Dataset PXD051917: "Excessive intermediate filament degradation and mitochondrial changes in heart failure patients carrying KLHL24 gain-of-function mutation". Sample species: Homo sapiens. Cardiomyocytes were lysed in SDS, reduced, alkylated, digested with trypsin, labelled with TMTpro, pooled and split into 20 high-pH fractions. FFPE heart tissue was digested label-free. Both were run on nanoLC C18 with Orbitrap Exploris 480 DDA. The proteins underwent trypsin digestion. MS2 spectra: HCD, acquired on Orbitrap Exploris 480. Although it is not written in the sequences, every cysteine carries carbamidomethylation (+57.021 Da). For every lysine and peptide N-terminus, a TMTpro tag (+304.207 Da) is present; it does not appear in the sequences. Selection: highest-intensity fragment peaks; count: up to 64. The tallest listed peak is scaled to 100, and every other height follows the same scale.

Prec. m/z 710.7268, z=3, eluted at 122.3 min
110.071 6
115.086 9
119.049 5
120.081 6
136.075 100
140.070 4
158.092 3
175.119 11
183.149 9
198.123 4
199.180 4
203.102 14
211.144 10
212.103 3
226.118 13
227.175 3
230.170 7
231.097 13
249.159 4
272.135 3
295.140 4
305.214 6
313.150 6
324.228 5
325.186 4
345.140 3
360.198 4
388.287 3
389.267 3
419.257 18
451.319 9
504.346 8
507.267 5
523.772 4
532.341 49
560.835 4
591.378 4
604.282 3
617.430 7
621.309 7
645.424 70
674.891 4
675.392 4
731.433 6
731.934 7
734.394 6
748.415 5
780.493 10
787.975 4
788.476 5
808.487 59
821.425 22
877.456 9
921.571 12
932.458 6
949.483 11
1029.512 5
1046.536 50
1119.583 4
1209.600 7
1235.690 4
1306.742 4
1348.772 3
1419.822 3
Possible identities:
  NLLYIYPQSLNFANR, probability 0.99
Chemical formula: C93[13C]7H153N23[15N]2O26
Calculated mass: 2129.1594 Da
Precursor mass error: -0.4 ppm
Protein match: Dedicator of cytokinesis protein 7 (DOCK7, Q96N67)
Residues: 562-576
Order taken from the database: A13-N14
Fragment matches:
110.071 6 none
115.086 9 none
119.049 5 none
120.081 6 imm F
136.075 100 imm Y
140.070 4 none
158.092 3 y1-NH3+
175.119 11 y1+
183.149 9 none
198.123 4 internal PQ-CO
199.180 4 internal LL-CO
203.102 14 none
211.144 10 none
212.103 3 none
226.118 13 internal PQ
227.175 3 internal LL
230.170 7 none
231.097 13 none
249.159 4 none
272.135 3 y2-NH3+
295.140 4 internal PQS-H2O
305.214 6 cleaved tag
313.150 6 internal PQS
324.228 5 none
325.186 4 none
345.140 3 none
360.198 4 y3+
388.287 3 none
389.267 3 none
419.257 18 b1+
451.319 9 none
504.346 8 a2+
507.267 5 y4+
523.772 4 y9++
532.341 49 b2+
560.835 4 none
591.378 4 none
604.282 3 y5-NH3+
617.430 7 a3+
621.309 7 y5+
645.424 70 b3+
674.891 4 none
675.392 4 none
731.433 6 none
731.934 7 none
734.394 6 y6+
748.415 5 none
780.493 10 a4+
787.975 4 none
788.476 5 none
808.487 59 b4+
821.425 22 y7+
877.456 9 none
921.571 12 b5+
932.458 6 y8-NH3+
949.483 11 y8+
1029.512 5 y9-NH3+
1046.536 50 y9+
1119.583 4 none
1209.600 7 y10+
1235.690 4 none
1306.742 4 none
1348.772 3 none
1419.822 3 none